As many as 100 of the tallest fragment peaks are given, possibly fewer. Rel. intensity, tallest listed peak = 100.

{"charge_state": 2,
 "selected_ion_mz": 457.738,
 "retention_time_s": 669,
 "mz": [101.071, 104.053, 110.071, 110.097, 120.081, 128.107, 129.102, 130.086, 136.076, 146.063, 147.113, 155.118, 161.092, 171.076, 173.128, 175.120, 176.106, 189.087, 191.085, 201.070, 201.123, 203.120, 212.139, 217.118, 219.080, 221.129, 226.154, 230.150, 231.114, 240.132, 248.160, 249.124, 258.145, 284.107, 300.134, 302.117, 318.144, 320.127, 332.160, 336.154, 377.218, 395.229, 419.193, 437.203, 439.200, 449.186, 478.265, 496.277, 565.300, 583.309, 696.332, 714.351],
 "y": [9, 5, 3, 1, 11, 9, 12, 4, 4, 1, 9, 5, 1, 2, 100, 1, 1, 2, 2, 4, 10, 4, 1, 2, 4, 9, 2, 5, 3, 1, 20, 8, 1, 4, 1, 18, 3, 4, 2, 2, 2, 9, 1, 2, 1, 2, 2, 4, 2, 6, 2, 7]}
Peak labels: 147.113 is y1 | 248.160 is y2 | 395.229 is y3 | 496.277 is y4 | 583.309 is y5 | 714.351 is y6 | 201.123 is b2 | 332.160 is b3 | 419.193 is b4 | 129.102 is y1-H2O | 130.086 is y1-NH3 | 230.150 is y2-H2O | 377.218 is y3-H2O | 478.265 is y4-H2O | 565.300 is y5-H2O | 696.332 is y6-H2O | 173.128 is a2 | 161.092 is int. ST-CO | 171.076 is int. ST-H2O | 189.087 is int. ST | 191.085 is int. MS-CO | 201.070 is int. MS-H2O | 203.120 is int. VM-CO | 219.080 is int. MS | 221.129 is int. TF-CO | 231.114 is int. VM | 249.124 is int. TF | 302.117 is int. MST-H2O | 318.144 is int. STF-H2O | 320.127 is int. MST | 336.154 is int. STF | 437.203 is int. STFT | 104.053 is immonium M | 120.081 is immonium F
Top hit: TVMSTFTK
ID confidence: very high
Mods: none
Chemical formula: C40H67N9O13S
Calculated mass: 913.4579 Da
Intensity explained: 85%
Bonds covered: 6 of 7
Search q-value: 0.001
Residues the ladder does not order: T1-V2

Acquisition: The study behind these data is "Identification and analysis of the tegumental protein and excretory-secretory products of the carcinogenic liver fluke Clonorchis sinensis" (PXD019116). Species listed for the study: Rattus norvegicus and Clonorchis sinensis. Recorded for this sample: time: adult stage. The enzyme used for digestion was trypsin. These spectra were measured on LTQ Orbitrap Elite.